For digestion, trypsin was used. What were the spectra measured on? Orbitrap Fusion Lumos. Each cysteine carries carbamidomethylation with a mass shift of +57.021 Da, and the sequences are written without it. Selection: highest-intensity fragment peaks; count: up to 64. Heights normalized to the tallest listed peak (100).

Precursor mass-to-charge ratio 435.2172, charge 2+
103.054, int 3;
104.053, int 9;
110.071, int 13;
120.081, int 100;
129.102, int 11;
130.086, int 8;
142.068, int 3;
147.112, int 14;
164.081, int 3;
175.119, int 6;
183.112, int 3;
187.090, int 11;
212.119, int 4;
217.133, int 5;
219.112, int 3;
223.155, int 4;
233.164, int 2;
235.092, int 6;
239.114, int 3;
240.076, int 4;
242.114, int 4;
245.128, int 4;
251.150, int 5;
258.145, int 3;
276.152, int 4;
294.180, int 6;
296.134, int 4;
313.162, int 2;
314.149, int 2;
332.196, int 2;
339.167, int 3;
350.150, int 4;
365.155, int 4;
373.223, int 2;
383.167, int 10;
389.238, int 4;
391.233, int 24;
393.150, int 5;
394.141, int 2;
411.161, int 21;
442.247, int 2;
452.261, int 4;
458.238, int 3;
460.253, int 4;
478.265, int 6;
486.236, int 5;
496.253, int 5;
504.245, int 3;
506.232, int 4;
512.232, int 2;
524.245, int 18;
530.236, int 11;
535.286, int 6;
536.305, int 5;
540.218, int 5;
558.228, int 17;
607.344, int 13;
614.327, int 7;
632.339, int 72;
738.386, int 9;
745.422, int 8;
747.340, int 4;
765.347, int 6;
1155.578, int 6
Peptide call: MMAFLEK 99%
Modified residues: none
Mass error: +1.3 ppm
Ion assignments: imm M 104.053; imm F 120.081; y1-H2O 129.102; y1-NH3 130.086; y1 147.112; a2 235.092; y2-H2O 258.145; y2 276.152; int. AFL 332.196; int. MAF 350.150; y3 389.238; y4 536.305; y5 607.344; y6 738.386